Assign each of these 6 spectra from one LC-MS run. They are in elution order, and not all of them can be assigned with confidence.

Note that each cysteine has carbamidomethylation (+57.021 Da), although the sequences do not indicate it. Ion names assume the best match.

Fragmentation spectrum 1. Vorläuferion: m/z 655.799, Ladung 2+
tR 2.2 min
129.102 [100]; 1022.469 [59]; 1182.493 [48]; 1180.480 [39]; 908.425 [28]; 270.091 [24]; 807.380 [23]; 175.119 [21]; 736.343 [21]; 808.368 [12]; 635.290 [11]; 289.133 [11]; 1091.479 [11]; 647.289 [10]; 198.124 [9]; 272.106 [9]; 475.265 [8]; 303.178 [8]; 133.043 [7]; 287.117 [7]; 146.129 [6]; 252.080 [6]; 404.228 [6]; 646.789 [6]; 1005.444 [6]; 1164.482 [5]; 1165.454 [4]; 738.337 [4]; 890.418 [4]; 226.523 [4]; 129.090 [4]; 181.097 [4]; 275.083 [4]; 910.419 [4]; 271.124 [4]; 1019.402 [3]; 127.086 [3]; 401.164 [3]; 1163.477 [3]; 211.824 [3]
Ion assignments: y1 +R = 175.12; y2 +Q = 303.18; y3 +T = 404.23; y4 +A = 475.27; y5 +C = 635.29; y6 +T = 736.34; y7 +A = 807.38; y8 +T = 908.43; y9 +N = 1022.47; y10 +C = 1182.49; b2 +KC = 289.13; y8-H2O = 890.42; y9-NH3 = 1005.44; y10-H2O = 1164.48; y10-NH3 = 1165.45; b2-H2O = 271.12; b2-NH3 = 272.11; prec-H2O 2+ = 646.79; prec-NH3 2+ = 647.29; internal CN = 275.08; imm. C(cam) = 133.04
Proposed peptides:
1. KCNTATCATQR, very high, 99%
Calculated mass: 1309.5867 Da | Taxon: Homo sapiens

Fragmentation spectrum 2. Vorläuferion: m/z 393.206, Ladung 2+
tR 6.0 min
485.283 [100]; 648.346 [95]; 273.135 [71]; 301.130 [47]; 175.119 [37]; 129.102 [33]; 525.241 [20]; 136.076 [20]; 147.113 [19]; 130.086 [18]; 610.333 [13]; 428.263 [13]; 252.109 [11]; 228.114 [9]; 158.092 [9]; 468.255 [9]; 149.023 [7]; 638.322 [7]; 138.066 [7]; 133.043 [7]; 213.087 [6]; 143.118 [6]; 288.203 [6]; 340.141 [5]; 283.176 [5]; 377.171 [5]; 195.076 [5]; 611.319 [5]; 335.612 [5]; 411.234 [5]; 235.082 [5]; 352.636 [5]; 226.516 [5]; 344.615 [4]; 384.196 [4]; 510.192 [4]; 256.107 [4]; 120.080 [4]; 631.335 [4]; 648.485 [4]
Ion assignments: y1 +R = 175.12; y4 +PGV = 428.26; y5 +G = 485.28; y6 +Y = 648.35; b2 +HY = 301.13; y1-NH3 = 158.09; y4-NH3 = 411.23; y5-NH3 = 468.26; b3-H2O = 340.14; a2 = 273.14; imm. Y = 136.08
Proposed peptides:
1. HYGPGVR, very high, 98%
Calculated mass: 784.3980 Da | Taxon: Homo sapiens

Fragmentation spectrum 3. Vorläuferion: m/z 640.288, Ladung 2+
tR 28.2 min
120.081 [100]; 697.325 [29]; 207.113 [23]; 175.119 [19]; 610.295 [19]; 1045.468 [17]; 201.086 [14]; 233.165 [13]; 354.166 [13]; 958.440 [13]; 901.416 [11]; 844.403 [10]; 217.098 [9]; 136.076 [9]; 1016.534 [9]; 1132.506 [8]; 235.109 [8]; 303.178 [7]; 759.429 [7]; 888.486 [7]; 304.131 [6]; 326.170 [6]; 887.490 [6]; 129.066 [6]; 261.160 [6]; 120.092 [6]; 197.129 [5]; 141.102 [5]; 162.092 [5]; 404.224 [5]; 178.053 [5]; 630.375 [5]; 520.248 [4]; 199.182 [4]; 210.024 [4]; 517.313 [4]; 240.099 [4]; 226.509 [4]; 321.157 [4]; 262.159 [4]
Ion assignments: no assignments
Proposed peptides: no reliable match

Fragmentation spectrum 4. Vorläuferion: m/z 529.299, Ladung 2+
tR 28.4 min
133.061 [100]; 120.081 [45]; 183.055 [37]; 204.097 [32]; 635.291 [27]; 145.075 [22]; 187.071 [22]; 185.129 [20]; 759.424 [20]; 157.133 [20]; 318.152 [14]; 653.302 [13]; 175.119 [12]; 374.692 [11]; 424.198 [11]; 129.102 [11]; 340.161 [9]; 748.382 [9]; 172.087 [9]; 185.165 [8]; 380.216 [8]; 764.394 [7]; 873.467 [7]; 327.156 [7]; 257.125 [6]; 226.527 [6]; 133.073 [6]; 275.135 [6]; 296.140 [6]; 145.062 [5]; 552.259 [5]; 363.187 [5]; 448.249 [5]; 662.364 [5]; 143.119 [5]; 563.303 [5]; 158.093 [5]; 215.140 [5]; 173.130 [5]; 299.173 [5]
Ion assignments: y3 +TDK = 363.19; y5 +SL = 563.30; y7 +PV = 759.42; y7 2+ = 380.22; y8 +N = 873.47; b2 +LA = 185.13; b3 +N = 299.17; y1-H2O = 129.10; a2 = 157.13
Proposed peptides:
1. LANPVSLTDK, very high, 99%
Calculated mass: 1056.5815 Da

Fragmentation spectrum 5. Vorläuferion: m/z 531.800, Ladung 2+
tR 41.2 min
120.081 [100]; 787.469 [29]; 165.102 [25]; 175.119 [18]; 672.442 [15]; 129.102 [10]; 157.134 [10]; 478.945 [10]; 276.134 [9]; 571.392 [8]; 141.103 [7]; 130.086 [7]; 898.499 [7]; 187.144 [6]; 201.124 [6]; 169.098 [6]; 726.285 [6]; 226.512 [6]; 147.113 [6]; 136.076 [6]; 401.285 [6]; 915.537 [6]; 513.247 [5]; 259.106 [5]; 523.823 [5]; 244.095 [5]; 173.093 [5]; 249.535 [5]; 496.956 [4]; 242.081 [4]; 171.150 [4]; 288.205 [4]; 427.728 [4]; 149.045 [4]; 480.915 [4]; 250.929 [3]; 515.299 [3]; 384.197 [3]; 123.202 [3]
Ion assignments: y1 +R = 175.12; y2 +L = 288.21; y3 +L = 401.29; y5 +GL = 571.39; y6 +T = 672.44; y7 +D = 787.47; y8 +Q = 915.54; b2 +FQ = 276.13; y8-NH3 = 898.50; b2-NH3 = 259.11; internal QD = 244.10; imm. F = 120.08
Proposed peptides:
1. FQDTGLLLR, very high, 99%
Calculated mass: 1061.5869 Da | Taxon: Homo sapiens

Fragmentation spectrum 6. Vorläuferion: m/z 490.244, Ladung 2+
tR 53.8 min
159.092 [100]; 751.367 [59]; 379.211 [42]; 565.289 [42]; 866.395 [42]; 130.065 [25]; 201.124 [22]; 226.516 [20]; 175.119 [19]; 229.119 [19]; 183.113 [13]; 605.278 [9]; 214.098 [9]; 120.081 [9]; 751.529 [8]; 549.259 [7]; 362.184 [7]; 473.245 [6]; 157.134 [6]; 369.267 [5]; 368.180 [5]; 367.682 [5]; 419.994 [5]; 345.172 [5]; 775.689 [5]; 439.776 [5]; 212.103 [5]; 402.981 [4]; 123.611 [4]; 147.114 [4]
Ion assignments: y1 +R = 175.12; y3 +GF = 379.21; y4 +W = 565.29; y5 +W = 751.37; y6 +D = 866.40; b2 +ID = 229.12; y3-NH3 = 362.18; a2 = 201.12; imm. F = 120.08; imm. W = 159.09
Proposed peptides:
1. IDWWGFR, high, 90%
Calculated mass: 978.4712 Da | Taxon: Homo sapiens

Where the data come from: Organism: Homo sapiens. Conditions of this sample: material: pancreas, extracted amyloid fibrils; extract: HFIP-treated fibrils, SDS-PAGE gel band at hIAPP size, in-gel tryptic digest. The digesting enzyme was trypsin. Fragmentation was carried out by HCD, with Q Exactive as the instrument.